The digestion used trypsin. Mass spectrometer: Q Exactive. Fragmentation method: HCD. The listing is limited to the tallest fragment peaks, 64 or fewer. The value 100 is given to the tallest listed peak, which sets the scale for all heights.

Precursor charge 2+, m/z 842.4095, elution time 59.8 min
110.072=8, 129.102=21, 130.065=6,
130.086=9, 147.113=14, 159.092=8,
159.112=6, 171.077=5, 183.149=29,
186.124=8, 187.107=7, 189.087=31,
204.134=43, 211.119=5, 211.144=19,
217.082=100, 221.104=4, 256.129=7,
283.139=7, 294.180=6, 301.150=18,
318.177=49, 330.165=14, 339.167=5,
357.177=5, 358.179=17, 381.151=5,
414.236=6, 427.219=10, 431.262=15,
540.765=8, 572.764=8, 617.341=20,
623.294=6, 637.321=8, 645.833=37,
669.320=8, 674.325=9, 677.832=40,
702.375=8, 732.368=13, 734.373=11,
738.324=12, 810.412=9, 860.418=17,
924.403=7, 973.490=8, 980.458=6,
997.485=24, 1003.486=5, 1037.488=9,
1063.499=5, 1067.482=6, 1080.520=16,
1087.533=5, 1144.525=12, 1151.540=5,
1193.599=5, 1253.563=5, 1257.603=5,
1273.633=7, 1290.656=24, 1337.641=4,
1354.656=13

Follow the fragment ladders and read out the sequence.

The precursor ion (m/z 842.4095, charge 2+) has a neutral mass of 1682.804 Da.

Starting from water plus a proton (19.018), the y series reads from the C-terminus:
y1 147.113: +128.095 = K
y2 204.134: +57.021 = G
y3 318.177: +114.043 = N
y4 431.262: +113.085 = L/I
y5 617.341: +186.079 = W
y6 732.368: +115.027 = D
y7 860.418: +128.050 = Q
y8 997.485: +137.067 = H
y9 1144.525: +147.040 = M(+15.99)
y10 1257.603: +113.078 = L/I
y11 1354.656: +97.053 = P
From the end of the y ladder to the whole peptide (MH+): 329.16 = an unread stretch

b ions in order from the N-terminus, measured from a proton (1.007):
b2 217.082: +216.075 = possibly C + L/I, or D + T, or E + S (order not shown)
b3 330.165: +113.083 = L/I
b4 427.219: +97.054 = P
b ion 1067.482: +640.263 = an unread stretch
b ion 1253.563: +186.081 = W

Putting the steps together: <216.075>LPLM(ox)HQDWLNGK. This is not a full sequence. L = Leu or Ile.

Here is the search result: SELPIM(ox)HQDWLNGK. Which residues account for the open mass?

216.075 Da is SE, whose residues add up to 216.075.
Calculated mass 1682.809 Da; observed 1682.804 Da.

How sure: 0.99
Labelled peaks:
ion	m/z
b2	217.082
y3	318.177
y2	204.134
y11^2	677.832
y11-CH4SO^2	645.833
a2	189.087
internal-LP-CO	183.149
y8	997.485
y11-CH4SO	1290.656
y1-H2O	129.102
y5	617.341
internal-LP	211.144
y3-NH3	301.150
internal-PIM(ox)	358.179
y7	860.418
y9-CH4SO	1080.520
y4	431.262
y1	147.113
b3	330.165
y6	732.368
y11	1354.656
internal-PIM(ox)HQD	738.324
y9	1144.525
y12^2	734.373
b4	427.219
prec-CH4SO^2	810.412
y1-NH3	130.086
y12-CH4SO^2	702.375
W immonium	159.092
y2-H2O	186.124
y9^2	572.764
y9-CH4SO^2	540.765
H immonium	110.072
y2-NH3	187.107
y8-NH3	980.458
internal-PIM(ox)HQ	623.294
y4-NH3	414.236
b9	1067.482
internal-HQD	381.151
b10	1253.563
y10-CH4SO	1193.599
b9-CH4SO	1003.486
y10	1257.603
y11-NH3	1337.641